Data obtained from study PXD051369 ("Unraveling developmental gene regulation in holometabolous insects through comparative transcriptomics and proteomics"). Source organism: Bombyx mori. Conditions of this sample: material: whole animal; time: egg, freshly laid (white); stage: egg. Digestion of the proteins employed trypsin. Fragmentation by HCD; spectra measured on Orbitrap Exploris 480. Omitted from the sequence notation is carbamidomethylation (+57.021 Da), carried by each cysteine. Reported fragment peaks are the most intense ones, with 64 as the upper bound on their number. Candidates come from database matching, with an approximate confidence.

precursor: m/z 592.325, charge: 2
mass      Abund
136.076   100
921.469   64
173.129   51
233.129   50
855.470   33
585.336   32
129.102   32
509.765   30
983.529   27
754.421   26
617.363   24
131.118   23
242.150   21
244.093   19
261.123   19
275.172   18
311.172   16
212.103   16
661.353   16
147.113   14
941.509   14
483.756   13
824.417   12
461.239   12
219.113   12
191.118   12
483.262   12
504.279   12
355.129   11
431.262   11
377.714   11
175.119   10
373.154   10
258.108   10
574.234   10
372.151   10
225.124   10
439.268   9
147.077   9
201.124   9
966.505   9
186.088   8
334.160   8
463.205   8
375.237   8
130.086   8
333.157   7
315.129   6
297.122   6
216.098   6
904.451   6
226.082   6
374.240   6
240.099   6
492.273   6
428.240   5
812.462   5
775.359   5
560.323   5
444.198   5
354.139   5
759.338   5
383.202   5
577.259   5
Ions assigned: 175.119: y1 +R, 375.237: y3 +LS, 504.279: y4 +E, 617.363: y5 +L, 754.421: y6 +H, 377.714: y6²⁺, 855.470: y7 +T, 428.240: y7²⁺, 983.529: y8 +Q, 492.273: y8²⁺, 201.124: b2 +SI, 966.505: y8-NH3, 483.262: y8-H2O²⁺, 483.756: y8-NH3²⁺, 311.172: b3-H2O, 173.129: a2
Top hit: SIQTHLELSR - 99%
Formula: C50H86N16O17 | Share of listed intensity explained: 27% | Backbone bonds with an ion: 7 of 9 | Organism: Bombyx mori | Order not shown by the fragments: S1-I2, L8-S9
Probable second peptide in the scan: YPPYTEGNLK/2 at m/z 591.30, with 147.113: y1, 261.123: b2, 374.240: y3, 431.262: y4, 661.353: y6, 824.417: y7, 921.469: y8